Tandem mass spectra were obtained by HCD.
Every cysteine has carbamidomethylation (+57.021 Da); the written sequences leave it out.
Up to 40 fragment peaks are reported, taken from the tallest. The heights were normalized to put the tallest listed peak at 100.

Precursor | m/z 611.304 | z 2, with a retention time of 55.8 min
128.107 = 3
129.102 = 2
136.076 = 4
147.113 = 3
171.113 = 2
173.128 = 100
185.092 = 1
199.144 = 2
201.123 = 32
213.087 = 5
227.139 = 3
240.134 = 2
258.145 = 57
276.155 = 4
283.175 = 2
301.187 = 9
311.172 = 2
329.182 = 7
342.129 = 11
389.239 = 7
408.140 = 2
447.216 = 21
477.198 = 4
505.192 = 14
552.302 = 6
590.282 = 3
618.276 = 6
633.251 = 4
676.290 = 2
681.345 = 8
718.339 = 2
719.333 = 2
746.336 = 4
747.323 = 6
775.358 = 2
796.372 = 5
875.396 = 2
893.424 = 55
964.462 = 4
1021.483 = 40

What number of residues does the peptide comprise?
Its length is 11 residues.

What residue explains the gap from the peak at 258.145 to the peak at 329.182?
The residue matching the gap of 71.037 is alanine (A), residue mass 71.037.

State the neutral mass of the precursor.
Computed: 1220.593 Da. Method: (m/z − 1.00728) × 2.

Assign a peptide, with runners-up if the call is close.
SLGAPDEYIEK
Confidence in the match: 99%

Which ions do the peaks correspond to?
147.113 y1+, 276.155 y2+, 389.239 y3+, 552.302 y4+, 681.345 y5+, 796.372 y6+, 893.424 y7+, 447.216 y7++, 964.462 y8+, 1021.483 y9+, 201.123 b2+, 258.145 b3+, 329.182 b4+, 129.102 y1-H2O+, 240.134 b3-H2O+, 311.172 b4-H2O+, 173.128 a2+, 301.187 a4+, 171.113 int LG, 185.092 int PD-CO, 213.087 int PD, 342.129 int PDE, 408.140 int DEY, 505.192 int PDEY, 618.276 int PDEYI, 747.323 int PDEYIE, 136.076 immonium Y

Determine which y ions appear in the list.
y1, y2, y3, y4, y5, y6, y7, y8 and y9.